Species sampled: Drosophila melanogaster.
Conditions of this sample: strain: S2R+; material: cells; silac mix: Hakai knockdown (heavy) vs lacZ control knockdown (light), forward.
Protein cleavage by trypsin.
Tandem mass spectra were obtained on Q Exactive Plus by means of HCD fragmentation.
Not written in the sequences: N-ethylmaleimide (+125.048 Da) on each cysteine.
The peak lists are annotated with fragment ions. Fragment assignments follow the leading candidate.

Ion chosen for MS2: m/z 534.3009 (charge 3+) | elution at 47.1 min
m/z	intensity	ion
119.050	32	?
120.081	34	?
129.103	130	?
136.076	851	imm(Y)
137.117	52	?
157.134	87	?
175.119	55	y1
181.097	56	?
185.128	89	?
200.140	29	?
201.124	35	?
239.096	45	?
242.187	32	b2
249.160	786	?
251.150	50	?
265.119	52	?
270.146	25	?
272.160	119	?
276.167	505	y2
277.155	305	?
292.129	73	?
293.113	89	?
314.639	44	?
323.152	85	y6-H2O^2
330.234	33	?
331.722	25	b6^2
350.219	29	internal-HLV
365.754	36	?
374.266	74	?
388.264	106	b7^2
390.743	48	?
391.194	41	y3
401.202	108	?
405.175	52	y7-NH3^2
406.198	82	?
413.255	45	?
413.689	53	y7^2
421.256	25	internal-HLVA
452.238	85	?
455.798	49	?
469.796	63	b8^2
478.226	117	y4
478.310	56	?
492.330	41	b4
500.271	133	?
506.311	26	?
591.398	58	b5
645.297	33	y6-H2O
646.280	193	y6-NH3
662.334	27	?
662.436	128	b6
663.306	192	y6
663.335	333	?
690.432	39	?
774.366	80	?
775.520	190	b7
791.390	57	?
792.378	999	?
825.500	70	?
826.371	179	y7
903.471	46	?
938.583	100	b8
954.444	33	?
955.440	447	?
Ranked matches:
* IKHLVALYQGSDTR, 0.99
Modifications: none
Calculated monoisotopic mass: 1599.8733 Da
Precursor mass error: +4.7 ppm
Share of listed intensity explained: 38%
Bond coverage: 10 of 13
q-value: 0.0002
Protein match: alpha-glucosidase (CD98hc, A0A0B4KGE4)